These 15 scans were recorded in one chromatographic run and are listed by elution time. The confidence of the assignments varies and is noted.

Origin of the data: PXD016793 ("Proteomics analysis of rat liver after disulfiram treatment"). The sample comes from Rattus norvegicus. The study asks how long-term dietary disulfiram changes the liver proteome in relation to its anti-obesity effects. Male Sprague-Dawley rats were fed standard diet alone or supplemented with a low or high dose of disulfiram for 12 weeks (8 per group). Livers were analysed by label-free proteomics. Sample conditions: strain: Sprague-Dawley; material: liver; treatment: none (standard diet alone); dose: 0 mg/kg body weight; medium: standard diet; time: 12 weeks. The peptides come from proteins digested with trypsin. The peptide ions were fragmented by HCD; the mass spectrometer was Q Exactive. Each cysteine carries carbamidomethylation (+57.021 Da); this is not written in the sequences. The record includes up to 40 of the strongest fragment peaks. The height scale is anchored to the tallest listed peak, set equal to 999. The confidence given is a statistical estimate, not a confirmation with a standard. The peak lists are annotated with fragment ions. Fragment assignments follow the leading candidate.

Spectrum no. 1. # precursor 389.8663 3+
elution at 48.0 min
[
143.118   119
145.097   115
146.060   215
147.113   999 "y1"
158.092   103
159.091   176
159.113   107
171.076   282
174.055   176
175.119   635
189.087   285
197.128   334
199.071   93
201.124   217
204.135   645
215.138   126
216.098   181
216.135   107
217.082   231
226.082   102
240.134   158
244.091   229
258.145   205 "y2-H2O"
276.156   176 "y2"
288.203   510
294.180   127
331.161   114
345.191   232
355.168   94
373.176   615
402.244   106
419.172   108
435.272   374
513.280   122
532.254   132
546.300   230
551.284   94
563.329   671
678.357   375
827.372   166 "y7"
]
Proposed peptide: AGLVGPEMHEK - probable, 90%
Elemental formula: C50H82N14O16S | Intensity explained: 15% | Bond coverage: 3 of 10 | Neutral mass: 1166.577 Da

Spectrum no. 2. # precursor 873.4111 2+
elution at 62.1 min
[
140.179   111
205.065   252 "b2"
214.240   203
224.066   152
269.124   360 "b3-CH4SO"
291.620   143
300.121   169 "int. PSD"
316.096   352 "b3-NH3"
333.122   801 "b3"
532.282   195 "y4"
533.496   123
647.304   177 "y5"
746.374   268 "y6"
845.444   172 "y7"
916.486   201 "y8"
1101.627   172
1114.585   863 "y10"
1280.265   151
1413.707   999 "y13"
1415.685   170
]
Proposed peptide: M(ox)GQPSDPTAVVDQQTR - secure, 99%
Elemental formula: C70H116N22O28S | Intensity explained: 80% | Bond coverage: 8 of 15 | Neutral mass: 1744.808 Da

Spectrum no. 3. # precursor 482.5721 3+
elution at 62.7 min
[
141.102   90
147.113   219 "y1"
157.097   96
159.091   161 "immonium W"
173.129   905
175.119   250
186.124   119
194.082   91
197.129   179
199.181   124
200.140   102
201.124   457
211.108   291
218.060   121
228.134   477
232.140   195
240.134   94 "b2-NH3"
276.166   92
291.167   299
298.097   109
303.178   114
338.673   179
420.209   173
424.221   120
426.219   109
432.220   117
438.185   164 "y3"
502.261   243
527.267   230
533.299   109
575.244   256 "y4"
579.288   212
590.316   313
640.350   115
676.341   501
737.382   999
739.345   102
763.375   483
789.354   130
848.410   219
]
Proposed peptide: KQLWDTVHCMK - probable, 90%
Elemental formula: C63H100N18O17S2 | Intensity explained: 10% | Bond coverage: 3 of 10 | Taxon: Rattus norvegicus | Neutral mass: 1444.694 Da
Probably co-isolated: VQFGIESGK, charge 2, m/z 482.76; its peaks: b2 228.134, y3 291.167, y4 420.209, y6 590.316, y7 737.382

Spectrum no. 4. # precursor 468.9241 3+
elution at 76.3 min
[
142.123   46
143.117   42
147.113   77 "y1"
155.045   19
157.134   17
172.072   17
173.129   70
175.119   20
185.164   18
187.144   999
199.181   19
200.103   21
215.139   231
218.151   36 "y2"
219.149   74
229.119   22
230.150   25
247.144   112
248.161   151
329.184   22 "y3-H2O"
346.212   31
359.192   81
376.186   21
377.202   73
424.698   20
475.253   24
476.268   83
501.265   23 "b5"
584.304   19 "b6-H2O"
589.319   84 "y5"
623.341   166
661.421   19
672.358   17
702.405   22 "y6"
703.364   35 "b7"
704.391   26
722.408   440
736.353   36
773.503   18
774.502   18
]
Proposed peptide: KSEGVTTILEEAK - probable, 90%
Elemental formula: C60H105N15O23 | Intensity explained: 10% | Bond coverage: 5 of 12 | Taxon: Rattus norvegicus | Neutral mass: 1403.750 Da

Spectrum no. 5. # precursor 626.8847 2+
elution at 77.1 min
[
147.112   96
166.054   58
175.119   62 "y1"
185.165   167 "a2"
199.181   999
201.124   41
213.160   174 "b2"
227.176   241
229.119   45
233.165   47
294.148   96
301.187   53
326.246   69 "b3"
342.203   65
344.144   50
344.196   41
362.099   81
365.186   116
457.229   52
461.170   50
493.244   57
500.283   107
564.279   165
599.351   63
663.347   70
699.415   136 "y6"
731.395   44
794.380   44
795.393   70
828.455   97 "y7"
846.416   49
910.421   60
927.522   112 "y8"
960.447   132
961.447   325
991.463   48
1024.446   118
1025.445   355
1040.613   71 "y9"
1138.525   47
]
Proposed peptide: VLIVEPEGIKR - secure, 99%
Elemental formula: C57H101N15O16 | Intensity explained: 19% | Bond coverage: 5 of 10 | Taxon: Rattus norvegicus | Neutral mass: 1251.755 Da
Probably co-isolated: LIDDMVAQAM(ox)K, charge 2, m/z 625.81; its peaks: y1 147.112, b2 227.176, y2 294.148, b3 342.203, y3 365.186, b4 457.229, y4 493.244, y5 564.279, y6 663.347, y9 1024.446

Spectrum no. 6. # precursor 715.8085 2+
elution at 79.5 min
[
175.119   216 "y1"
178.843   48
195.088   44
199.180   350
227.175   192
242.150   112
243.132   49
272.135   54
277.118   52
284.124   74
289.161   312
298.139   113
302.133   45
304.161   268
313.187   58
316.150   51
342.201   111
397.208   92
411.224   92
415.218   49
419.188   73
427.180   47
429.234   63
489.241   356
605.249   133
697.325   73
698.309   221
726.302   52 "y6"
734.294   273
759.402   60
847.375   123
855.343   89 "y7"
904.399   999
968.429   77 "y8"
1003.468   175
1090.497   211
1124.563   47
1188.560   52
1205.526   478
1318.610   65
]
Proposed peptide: GEFELEESYDGR - probable, 90%
Elemental formula: C61H87N15O25 | Intensity explained: 7% | Bond coverage: 4 of 11 | Taxon: Rattus norvegicus | Neutral mass: 1429.602 Da
Probably co-isolated: ILDSVGIEADDER, charge 2, m/z 716.35; its peaks: b2 227.175, y2 304.161, b3 342.201, y3 419.188, b4 429.234, y5 605.249, y6 734.294, y7 847.375, y8 904.399, y9 1003.468, y10 1090.497, y11 1205.526, y12 1318.610

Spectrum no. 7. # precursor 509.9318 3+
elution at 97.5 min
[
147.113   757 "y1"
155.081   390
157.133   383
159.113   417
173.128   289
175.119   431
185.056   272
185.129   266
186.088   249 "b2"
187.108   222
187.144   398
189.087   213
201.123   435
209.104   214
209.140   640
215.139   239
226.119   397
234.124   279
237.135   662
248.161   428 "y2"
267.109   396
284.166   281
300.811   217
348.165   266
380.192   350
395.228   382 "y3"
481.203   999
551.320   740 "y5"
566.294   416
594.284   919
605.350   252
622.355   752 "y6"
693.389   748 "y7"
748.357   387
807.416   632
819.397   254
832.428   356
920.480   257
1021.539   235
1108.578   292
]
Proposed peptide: ANNTTYGLAAGVFTK - secure, 99%
Elemental formula: C68H106N18O22 | Intensity explained: 24% | Bond coverage: 7 of 14 | Taxon: Rattus norvegicus | Neutral mass: 1526.774 Da

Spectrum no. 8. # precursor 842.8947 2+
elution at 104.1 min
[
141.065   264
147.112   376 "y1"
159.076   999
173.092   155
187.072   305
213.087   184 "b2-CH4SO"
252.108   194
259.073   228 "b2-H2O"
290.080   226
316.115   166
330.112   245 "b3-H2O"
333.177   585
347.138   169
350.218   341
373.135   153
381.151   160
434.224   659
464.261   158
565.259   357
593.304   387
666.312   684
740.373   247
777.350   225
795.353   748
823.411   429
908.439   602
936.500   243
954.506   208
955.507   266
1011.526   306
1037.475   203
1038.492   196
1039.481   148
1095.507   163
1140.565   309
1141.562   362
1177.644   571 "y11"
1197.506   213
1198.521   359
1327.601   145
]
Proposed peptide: EM(ox)ACPYSVLVSGDIK - uncertain, 60%
Neutral mass: 1683.775 Da

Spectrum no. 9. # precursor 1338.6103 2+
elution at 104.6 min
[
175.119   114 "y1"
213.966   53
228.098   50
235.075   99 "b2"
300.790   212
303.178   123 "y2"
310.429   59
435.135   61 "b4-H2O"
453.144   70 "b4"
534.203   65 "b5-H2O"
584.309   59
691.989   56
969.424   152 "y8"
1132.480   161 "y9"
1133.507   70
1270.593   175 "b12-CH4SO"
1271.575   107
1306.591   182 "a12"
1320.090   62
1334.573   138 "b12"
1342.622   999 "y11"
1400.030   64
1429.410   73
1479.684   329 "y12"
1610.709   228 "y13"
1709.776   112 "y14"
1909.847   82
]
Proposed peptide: SM(ox)MSVQSSLVMHPIYTYGSEEQR - probable, 85%; alternatively SMM(ox)SVQSSLVMHPIYTYGSEEQR - outside chance, 5%
Positional isomers that this scan does not fully resolve.
Elemental formula: C113H178N30O39S3 | Intensity explained: 76% | Bond coverage: 10 of 22 | Taxon: Rattus norvegicus | Neutral mass: 2675.206 Da

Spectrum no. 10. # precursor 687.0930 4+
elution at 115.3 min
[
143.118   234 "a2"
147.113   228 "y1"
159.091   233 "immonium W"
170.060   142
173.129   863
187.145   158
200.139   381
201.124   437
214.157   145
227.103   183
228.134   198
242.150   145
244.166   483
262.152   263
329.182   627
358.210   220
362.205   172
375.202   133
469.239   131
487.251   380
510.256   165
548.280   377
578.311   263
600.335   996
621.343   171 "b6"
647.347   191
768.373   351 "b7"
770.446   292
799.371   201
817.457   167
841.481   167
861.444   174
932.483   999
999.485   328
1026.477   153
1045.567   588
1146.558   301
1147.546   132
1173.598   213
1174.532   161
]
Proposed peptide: GILHAEM(ox)PCSEEPAHGLQLWVNLK - uncertain, 60%
Neutral mass: 2744.343 Da
Probably co-isolated: SIQLDGLVWGASK, charge 2, m/z 687.38; its peaks: b2 201.124, b3 329.182, y4 362.205, y5 548.280, y6 647.347, y8 817.457, y9 932.483, y10 1045.567

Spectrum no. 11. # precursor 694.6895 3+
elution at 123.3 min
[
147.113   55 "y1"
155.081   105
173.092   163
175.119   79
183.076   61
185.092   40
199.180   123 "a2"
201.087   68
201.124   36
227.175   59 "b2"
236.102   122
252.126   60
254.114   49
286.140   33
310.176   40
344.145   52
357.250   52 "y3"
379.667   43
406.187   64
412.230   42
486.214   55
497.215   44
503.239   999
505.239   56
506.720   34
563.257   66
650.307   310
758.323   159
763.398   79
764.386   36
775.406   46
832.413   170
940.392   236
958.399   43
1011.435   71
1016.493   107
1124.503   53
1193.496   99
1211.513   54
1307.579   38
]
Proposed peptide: LLTSGGLSEDFSFHYAPLK - uncertain, 60%
Neutral mass: 2081.047 Da

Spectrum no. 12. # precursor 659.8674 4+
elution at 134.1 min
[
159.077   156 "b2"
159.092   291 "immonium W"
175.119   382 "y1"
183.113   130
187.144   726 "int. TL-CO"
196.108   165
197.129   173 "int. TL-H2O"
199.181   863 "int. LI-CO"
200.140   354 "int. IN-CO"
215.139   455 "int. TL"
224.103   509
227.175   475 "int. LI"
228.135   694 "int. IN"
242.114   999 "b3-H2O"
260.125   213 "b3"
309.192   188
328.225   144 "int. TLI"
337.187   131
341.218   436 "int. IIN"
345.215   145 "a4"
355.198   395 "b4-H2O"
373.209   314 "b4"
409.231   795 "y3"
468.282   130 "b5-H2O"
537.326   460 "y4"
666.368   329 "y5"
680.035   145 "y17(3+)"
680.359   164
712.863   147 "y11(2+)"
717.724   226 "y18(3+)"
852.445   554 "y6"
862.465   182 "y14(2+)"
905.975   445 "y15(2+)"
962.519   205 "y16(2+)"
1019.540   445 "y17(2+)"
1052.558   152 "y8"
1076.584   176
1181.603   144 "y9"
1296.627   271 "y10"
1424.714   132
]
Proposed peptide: GTTLIINLSSVLKDETVWEKPHR - secure, 99%
Elemental formula: C118H194N32O36 | Intensity explained: 88% | Bond coverage: 17 of 22 | Neutral mass: 2635.440 Da

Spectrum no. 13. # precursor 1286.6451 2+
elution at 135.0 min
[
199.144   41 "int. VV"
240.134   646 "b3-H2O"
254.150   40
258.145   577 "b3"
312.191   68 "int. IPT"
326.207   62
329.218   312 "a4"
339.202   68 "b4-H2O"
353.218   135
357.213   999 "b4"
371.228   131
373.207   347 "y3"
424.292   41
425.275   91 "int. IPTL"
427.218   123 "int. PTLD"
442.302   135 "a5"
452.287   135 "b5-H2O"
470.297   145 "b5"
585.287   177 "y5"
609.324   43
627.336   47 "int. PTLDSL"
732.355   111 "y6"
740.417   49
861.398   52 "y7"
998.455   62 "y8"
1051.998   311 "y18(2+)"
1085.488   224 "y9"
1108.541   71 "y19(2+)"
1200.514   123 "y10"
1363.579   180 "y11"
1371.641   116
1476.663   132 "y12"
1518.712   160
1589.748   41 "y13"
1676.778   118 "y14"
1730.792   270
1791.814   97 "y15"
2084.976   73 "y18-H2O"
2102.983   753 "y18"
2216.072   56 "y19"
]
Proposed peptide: GTVVIPTLDSLLYDSHEFPDPEK - secure, 99%
Elemental formula: C117H178N26O39 | Intensity explained: 86% | Bond coverage: 15 of 22 | Taxon: Rattus norvegicus | Neutral mass: 2571.276 Da

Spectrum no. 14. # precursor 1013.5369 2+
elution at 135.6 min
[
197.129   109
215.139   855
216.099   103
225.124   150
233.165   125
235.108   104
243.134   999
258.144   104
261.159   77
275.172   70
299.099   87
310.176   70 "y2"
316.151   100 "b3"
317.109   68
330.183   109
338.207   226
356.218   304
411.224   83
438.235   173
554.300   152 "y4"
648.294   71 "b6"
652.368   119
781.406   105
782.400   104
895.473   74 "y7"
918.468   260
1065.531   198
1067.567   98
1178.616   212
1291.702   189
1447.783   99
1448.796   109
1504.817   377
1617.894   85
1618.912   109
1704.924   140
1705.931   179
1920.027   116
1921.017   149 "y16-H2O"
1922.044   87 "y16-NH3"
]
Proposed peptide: SDLFNALKEIINNPFYK - probable, 90%
Elemental formula: C95H144N22O27 | Intensity explained: 10% | Bond coverage: 5 of 16 | Neutral mass: 2025.059 Da
Probably co-isolated: ELLFSVDNSISQSIGGVILFHETLYQK, charge 3, m/z 1013.20; its peaks: b2 243.134, y2 275.172, b3 356.218, y3 438.235, y5 652.368, y6 781.406, y7 918.468, y9 1178.616, y10 1291.702, y13 1504.817, y14 1617.894, y17 1920.027

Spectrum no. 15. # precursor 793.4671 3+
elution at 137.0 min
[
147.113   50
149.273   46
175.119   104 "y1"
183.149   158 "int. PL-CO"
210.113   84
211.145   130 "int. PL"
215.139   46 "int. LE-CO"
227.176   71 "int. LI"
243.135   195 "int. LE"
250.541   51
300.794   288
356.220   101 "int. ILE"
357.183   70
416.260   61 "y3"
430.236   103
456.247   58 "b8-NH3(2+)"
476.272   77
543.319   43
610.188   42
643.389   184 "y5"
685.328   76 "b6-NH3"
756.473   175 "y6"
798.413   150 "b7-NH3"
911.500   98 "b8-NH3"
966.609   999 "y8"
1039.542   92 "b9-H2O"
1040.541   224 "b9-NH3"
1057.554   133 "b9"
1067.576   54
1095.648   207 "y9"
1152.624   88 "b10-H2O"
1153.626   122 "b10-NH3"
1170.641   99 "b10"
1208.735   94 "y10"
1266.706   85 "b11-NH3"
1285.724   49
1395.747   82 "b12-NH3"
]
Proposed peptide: QPEHPLILELLEPLLNIIQR - probable, 90%
Elemental formula: C110H184N28O30 | Intensity explained: 80% | Bond coverage: 8 of 19 | Taxon: Rattus norvegicus | Neutral mass: 2377.379 Da